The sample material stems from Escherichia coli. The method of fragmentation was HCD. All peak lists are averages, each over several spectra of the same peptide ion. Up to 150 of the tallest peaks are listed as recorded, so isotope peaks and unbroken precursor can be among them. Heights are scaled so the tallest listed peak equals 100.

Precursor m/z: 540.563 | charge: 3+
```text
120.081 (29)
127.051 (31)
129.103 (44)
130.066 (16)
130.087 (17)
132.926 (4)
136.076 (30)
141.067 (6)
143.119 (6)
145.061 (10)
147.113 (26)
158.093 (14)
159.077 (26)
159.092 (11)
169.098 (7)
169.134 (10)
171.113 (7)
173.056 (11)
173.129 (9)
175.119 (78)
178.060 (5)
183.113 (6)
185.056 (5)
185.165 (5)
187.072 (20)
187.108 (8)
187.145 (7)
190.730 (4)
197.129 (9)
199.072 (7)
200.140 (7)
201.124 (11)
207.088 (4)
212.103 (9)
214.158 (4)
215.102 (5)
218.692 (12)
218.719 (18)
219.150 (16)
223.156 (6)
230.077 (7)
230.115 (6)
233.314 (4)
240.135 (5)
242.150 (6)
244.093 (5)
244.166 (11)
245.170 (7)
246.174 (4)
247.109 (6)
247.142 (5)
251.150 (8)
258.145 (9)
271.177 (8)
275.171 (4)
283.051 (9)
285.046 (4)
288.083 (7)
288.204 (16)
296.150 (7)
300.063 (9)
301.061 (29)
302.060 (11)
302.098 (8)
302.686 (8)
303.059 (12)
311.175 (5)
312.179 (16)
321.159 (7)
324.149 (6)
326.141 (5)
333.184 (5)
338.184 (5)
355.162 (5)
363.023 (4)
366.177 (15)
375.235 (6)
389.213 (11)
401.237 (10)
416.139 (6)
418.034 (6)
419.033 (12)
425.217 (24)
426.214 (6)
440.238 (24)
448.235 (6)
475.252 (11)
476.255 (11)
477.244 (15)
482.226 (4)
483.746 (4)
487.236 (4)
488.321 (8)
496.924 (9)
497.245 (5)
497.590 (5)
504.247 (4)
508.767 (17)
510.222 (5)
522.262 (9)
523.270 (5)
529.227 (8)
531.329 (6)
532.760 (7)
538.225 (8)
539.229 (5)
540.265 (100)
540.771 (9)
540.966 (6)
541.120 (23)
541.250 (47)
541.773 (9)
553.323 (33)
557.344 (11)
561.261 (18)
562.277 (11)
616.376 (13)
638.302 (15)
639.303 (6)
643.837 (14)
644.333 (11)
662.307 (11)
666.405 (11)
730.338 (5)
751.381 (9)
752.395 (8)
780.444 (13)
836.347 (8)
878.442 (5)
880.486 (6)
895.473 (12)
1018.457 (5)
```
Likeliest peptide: GDDIHWSM[Oxidation]TGDNQK [highly likely]
PTMs: oxidation on M8
Chemical formula: C66H98N20O26S
Matched intensity: 13%
Bond coverage: 9 of 13
Order not fixed by the main ion series: G1-D2, I4-H5, W6-M8
Annotation: y1 at 147.113, y2 at 275.171, y3 at 389.213, y4 at 504.247, y5 at 561.261, y6 at 662.307, b2 at 173.056, b3 at 288.083, b5 at 538.225, y1-H2O at 129.103, y1-NH3 at 130.087, y2-NH3 at 258.145, y9-CH4SO at 1018.457, a2 at 145.061, a5 at 510.222, Imm-W at 159.092, b5 isotope at 539.229